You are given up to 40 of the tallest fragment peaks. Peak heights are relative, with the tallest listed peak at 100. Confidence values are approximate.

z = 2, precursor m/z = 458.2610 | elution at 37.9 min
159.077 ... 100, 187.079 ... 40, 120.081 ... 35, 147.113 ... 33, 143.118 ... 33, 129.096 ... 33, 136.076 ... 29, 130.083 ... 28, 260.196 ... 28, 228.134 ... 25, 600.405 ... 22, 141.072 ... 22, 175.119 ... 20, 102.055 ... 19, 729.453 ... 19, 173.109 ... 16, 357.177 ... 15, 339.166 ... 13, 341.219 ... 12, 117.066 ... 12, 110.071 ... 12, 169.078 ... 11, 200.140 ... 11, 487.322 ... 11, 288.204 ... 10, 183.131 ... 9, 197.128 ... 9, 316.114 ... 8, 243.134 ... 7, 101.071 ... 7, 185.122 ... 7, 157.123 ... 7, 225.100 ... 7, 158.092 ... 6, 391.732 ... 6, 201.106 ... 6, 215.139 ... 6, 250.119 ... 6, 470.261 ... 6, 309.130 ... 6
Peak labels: 147.11 y1 +K, 260.20 y2 +L, 487.32 y4 +NI, 600.41 y5 +L, 729.45 y6 +E, 316.11 b3 +DAE, 159.08 a2, 339.17 int ELN-H2O, 341.22 int LNI, 357.18 int ELN, 470.26 int ELNI, 102.06 immonium E
Best match: DAELNILK [firm, 99%]
Formula: C40H70N10O14 | Monoisotopic mass: 914.5073 Da | Error: +0.2 ppm | Matched intensity: 40% | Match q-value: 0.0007

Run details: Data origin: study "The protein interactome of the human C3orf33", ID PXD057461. The sample derives from Homo sapiens. Conditions of this sample: strain: U2OS; material: cells; genotype: stable expression of 3xFlag-tagged C3orf33; treatment: anti-Flag affinity purification; medium: DMEM high glucose with 10% FBS; extract: anti-Flag bead eluate (3xFlag peptide competition). The digestion used trypsin. Instrument for these spectra: Q Exactive.